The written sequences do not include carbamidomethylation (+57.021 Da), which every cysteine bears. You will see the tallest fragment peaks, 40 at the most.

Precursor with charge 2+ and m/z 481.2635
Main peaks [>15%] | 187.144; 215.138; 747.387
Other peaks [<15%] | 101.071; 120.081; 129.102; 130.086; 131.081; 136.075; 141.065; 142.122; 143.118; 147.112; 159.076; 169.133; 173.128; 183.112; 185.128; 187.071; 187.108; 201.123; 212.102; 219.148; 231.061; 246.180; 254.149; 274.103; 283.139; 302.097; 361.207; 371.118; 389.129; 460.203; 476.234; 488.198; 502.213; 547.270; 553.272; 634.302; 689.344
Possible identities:
1. TILSADDVK, probability 0.99
Modifications: none; Chemical formula: C41H72N10O16; Calculated monoisotopic mass: 960.5128 Da; Share of listed intensity explained: 80%; Bond coverage: 7 of 8; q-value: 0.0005; Protein match: Protein disulfide-isomerase (pdi, A0A1S0S010); Protein's organism: Brugia malayi; Observed mass: 960.512 Da; Stretches of unproven order: T1-I2
Fragment assignments:
129.102: y1-H2O
130.086: y1-NH3
131.081: internal SA-CO
141.065: internal SA-H2O
147.112: y1
159.076: internal SA
173.128: internal LS-CO
183.112: internal LS-H2O
187.071: internal AD
187.144: a2
201.123: internal LS
215.138: b2
231.061: internal DD
246.180: y2
274.103: internal SAD
302.097: internal ADD
361.207: y3
389.129: internal SADD
476.234: y4
547.270: y5
634.302: y6
747.387: y7

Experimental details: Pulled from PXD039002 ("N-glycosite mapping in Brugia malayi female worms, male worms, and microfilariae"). Taxon: Brugia malayi. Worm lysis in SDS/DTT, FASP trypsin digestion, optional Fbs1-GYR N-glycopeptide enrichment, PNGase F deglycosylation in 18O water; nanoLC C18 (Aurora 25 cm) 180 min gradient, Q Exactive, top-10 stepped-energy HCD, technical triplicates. Recorded for this sample: material: microfilariae; time: microfilariae; treatment: PNGase F deglycosylation in 18O water; extract: total tryptic peptides (no enrichment). The protease used was trypsin. Fragmentation: HCD; instrument: Q Exactive.